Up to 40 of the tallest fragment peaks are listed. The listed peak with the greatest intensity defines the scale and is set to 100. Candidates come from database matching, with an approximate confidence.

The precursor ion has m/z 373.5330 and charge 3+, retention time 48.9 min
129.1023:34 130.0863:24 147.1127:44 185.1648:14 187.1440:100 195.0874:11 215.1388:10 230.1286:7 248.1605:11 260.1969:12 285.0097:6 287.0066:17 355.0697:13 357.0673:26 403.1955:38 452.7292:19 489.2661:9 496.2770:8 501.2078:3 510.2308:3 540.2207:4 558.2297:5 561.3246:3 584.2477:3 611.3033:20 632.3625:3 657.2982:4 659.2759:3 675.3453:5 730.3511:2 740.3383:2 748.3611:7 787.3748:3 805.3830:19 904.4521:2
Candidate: TLVGHDTFTK
Assignment confidence: 99%
Close rivals: nothing close
Mods: none; Chemical formula: C50H79N13O16; Error: +0.4 ppm; Matched intensity: 72%; Bonds covered: 7 of 9; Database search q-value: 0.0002; Protein match: Streptavidin (P22629); Location: 147-156; Precursor neutral mass: 1117.577 Da; Residues the ladder does not order: T1-L2, T7-F8
Interpreted peaks:
129.1023,y(1)-H2O+
130.0863,y(1)-NH3+
147.1127,y(1)+
187.1440,a(2)+
195.0874,int GH
215.1388,b(2)+
248.1605,y(2)+
403.1955,y(7)++
452.7292,y(8)++
496.2770,y(4)+
501.2078,int HDTF
611.3033,y(5)+
730.3511,y(6)-H2O+
748.3611,y(6)+
787.3748,y(7)-H2O+
805.3830,y(7)+
904.4521,y(8)+

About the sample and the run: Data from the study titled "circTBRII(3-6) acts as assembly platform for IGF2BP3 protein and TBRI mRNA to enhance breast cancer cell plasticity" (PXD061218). Taxon: Homo sapiens. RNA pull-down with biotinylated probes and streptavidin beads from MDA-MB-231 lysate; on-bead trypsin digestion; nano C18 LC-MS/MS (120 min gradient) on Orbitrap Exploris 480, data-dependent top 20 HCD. Conditions of this sample: strain: MDA-MB-231; material: cell lysate; extract: RNA pull-down with biotinylated antisense probe, on-bead tryptic digest. Digestion protease: trypsin. Fragmentation by HCD; spectra measured on Orbitrap Exploris 480.